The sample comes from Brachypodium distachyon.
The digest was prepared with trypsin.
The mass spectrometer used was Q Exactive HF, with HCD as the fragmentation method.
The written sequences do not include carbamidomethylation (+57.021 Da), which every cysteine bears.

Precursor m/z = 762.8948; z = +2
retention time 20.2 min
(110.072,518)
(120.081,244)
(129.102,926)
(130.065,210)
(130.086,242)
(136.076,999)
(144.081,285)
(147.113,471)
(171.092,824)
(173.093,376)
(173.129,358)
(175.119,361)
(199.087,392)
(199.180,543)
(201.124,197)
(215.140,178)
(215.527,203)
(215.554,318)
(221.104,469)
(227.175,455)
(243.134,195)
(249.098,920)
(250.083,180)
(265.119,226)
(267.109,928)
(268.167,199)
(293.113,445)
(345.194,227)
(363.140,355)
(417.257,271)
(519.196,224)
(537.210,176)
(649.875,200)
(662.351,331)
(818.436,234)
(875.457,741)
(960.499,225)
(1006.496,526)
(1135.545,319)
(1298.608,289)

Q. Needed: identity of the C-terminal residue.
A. Residue: arginine (R).

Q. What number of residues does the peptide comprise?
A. It has 14 residues.

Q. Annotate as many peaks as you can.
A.
| m/z | ion |
|---|---|
| 136.08 | Imm-Y |
| 175.12 | y1 |
| 199.18 | a2 |
| 227.18 | b2 |
| 662.35 | y6 |
| 818.44 | y8 |
| 875.46 | y9 |
| 1006.50 | y10 |
| 1135.55 | y11 |
| 1298.61 | y12 |

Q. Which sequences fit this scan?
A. {"ILYEMGGVSETVAR": "secure, 99%"}

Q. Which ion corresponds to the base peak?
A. m/z 136.076 is assigned as Imm-Y, that is, the immonium ion of tyrosine.